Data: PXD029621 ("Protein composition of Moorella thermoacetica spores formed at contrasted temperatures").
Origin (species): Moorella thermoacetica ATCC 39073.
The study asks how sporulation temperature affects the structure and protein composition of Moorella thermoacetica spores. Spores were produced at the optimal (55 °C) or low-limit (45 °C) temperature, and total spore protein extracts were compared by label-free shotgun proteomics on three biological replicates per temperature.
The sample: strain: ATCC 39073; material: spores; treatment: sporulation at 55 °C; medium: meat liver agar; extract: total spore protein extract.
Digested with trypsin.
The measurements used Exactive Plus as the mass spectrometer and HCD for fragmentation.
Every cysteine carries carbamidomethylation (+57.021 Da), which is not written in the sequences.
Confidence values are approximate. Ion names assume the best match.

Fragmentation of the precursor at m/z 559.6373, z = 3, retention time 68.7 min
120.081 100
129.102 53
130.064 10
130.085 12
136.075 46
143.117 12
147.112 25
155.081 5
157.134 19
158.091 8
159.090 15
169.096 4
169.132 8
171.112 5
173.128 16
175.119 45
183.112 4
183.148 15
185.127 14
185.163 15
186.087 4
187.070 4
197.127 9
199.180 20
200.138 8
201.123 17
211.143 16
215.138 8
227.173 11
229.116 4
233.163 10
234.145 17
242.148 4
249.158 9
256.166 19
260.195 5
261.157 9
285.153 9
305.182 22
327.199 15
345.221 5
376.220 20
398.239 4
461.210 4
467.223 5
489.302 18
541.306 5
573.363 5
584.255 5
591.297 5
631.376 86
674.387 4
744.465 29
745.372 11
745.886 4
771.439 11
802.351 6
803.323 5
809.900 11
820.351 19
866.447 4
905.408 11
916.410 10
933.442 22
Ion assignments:
  147.112 y1+
  234.145 y2+
  305.182 y3+
  376.220 y4+
  489.302 y5+
  631.376 y7+
  744.465 y8+
  461.210 b4+
  820.351 b8+
  933.442 b9+
  129.102 y1-H2O+
  130.085 y1-NH3+
  802.351 b8-H2O+
  803.323 b8-NH3+
  916.410 b9-NH3+
  157.134 int LA-CO
  158.091 int GQ-CO
  185.127 int LA
  186.087 int GQ
  199.180 int LL-CO
  227.173 int LL
  256.166 int LAA
  327.199 int AAIA
  120.081 Imm-F
Putative peptide: FGQQSASNLLAAIAASK
Estimated confidence: 0.99
Calculated mass: 1675.8893 Da
Share of listed intensity explained: 58%
Residues whose order the peaks leave open: F1-Q4, S5-N8